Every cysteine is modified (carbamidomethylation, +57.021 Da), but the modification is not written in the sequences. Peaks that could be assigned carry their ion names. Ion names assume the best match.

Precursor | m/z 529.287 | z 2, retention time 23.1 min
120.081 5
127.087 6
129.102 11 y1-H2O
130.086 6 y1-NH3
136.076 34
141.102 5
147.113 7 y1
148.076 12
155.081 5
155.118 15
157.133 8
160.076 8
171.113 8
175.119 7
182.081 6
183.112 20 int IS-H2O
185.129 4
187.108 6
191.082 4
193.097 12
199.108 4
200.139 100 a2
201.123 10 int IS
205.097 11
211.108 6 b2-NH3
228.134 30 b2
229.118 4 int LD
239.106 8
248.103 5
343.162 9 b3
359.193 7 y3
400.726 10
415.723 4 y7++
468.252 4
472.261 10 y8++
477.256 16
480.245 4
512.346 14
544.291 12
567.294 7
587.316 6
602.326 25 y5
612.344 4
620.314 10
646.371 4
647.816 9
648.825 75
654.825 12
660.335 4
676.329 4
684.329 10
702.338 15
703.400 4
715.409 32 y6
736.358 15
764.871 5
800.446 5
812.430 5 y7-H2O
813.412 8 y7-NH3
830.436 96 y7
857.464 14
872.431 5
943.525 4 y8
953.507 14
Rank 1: NLDISRPDK [high]
Calculated mass: 1056.5564 Da | Intensity explained: 46% | Protein's organism: Homo sapiens | Order not shown by the fragments: S5-R6, P7-D8

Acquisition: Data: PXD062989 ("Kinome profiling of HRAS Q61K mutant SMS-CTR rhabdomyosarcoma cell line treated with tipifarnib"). This one is from Homo sapiens. Peptides were generated by digestion with trypsin. These are HCD spectra acquired on Q Exactive HF.